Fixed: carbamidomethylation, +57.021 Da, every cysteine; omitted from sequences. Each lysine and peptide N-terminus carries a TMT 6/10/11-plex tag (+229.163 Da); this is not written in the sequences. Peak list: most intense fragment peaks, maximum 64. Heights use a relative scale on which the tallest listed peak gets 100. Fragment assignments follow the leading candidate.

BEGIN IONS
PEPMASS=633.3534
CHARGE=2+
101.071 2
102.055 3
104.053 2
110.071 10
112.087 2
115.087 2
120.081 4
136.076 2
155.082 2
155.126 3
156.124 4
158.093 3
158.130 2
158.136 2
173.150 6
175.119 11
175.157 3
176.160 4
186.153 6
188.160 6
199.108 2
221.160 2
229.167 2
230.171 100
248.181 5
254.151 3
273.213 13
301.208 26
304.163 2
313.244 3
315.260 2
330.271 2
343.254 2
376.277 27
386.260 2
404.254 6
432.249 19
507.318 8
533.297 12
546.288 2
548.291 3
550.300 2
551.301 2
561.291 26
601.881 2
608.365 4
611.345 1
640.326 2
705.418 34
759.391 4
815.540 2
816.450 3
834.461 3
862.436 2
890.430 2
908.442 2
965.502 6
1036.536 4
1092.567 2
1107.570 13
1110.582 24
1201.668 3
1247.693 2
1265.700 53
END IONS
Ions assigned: y1 = 376.277, y2 = 507.318, y3 = 608.365, y4 = 705.418, y5 = 834.461, y6 = 965.502, b1 = 301.208, b2 = 432.249, b3 = 561.291, b5 = 759.391, b6 = 890.430, y5-H2O = 816.450, a1 = 273.213, a2 = 404.254, a3 = 533.297, a6 = 862.436, precursor = 1265.700, immonium E = 102.055, immonium M = 104.053, intact tag = 230.171
Potential peptides: {"AMEPTMK": "99%"}
Calculated mass: 1264.6925 Da | Mass error: -0.2 ppm | Explained intensity: 68% | Bond coverage: 6 of 6 | Protein match: Nesprin-2 (SYNE2, Q8WXH0) | Location: 1082-1088 | Taxon: Homo sapiens | Stretches of unproven order: none

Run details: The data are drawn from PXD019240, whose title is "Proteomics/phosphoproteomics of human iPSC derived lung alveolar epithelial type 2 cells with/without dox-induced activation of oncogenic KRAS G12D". Sample from Homo sapiens. Recorded for this sample: strain: iPSC line with NKX2-1 GFP and SFTPC tdTomato reporters; material: iPSC-derived alveolar epithelial type 2 cells; genotype: doxycycline-inducible KRAS G12D in AAVS1; extract: whole proteome; tmt mix: doxycycline vs vehicle. Proteolysis: trypsin. Acquisition instrument: Q Exactive HF-X. Fragment peaks have been charge-reduced to 1+ wherever their charge could be determined.